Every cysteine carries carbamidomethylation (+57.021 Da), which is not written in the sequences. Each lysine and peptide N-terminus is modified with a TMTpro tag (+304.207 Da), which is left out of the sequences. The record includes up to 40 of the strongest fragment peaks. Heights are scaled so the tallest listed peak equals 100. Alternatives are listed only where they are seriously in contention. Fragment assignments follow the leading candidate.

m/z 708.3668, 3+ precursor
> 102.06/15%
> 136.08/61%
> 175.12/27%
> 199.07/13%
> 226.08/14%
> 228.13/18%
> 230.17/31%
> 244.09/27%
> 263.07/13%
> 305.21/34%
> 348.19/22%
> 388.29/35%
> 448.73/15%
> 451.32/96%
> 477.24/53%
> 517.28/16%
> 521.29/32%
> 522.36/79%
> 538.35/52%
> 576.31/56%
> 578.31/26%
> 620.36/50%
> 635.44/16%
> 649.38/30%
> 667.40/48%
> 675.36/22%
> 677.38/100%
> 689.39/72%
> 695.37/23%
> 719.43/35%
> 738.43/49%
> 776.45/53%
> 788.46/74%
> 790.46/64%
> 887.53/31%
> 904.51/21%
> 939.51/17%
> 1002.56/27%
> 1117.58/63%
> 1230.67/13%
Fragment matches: 102.06 -> immonium E | 136.08 -> immonium Y | 305.21 -> tag ion | 451.32 -> y1 | 521.29 -> b2 | 522.36 -> y2 | 620.36 -> b3 | 635.44 -> y3 | 719.43 -> b4 | 776.45 -> b5 | 939.51 -> b6
Best hit: SEVVGYM[Oxidation]GDDN[Deamidated]LAK
ID confidence: 80%
Could also be: SEVVGYM[Oxidation]GDDNLAK with an M+1 precursor [15%]
Either deamidation, or the instrument picked a heavier isotope.
Precursor neutral mass: 2122.079 Da

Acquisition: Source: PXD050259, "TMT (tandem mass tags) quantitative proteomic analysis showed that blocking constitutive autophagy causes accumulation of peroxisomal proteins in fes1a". Taxonomy: Arabidopsis thaliana. The sample: material: seedlings; medium: MS solid medium. Proteins were proteolysed with trypsin. The instrument in this experiment was Q Exactive HF; ions were fragmented by HCD.